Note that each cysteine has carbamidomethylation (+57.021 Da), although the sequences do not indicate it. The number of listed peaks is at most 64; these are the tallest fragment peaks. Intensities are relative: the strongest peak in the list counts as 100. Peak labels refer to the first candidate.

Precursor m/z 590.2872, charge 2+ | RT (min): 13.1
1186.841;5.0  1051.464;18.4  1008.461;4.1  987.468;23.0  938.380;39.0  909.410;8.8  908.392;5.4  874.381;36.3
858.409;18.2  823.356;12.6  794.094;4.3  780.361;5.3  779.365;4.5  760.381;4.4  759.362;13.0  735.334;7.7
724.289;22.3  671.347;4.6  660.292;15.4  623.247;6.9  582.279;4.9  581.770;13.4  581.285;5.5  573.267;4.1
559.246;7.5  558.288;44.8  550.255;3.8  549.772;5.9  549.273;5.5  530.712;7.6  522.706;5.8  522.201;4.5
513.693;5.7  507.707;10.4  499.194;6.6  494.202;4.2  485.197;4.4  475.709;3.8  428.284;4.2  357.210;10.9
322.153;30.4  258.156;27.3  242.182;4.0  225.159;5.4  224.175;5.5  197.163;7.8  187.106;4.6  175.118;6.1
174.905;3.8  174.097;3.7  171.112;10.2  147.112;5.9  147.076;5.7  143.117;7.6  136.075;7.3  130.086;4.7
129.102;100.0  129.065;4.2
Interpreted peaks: {"y1": 175.118, "y2": 322.153, "y4": 494.202, "y5": 623.247, "y6": 724.289, "y7": 823.356, "y8": 938.380, "y9": 1051.464, "b2": 242.182, "b3": 357.210, "b8": 858.409, "y2-64": 258.156, "y5-64": 559.246, "y6-64": 660.292, "y7-64": 759.362, "y8-64": 874.381, "y9-64": 987.468, "b2-18": 224.175, "b2-17": 225.159, "prec-64^2+": 558.288, "prec-18^2+": 581.285, "prec-17^2+": 581.770}
Potential peptides:
* KLDVTEGDM[+15.9949]R | 99%
PTMs: oxidation on M9
Elemental formula: C47H82N14O19S
Theoretical neutral mass: 1178.5601 Da
Precursor mass error: -0.2 ppm
Matched intensity: 55%
Protein's organism: Caenorhabditis elegans
Precursor neutral mass: 1178.560 Da
Stretches of unproven order: G7-D8

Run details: Species of origin: Caenorhabditis elegans. Sample details: material: embryos; treatment: heat stress (26 °C); extract: GFP-Trap immunoprecipitation. Proteins were proteolysed with trypsin. Spectra from Orbitrap Exploris 480, fragmentation method HCD.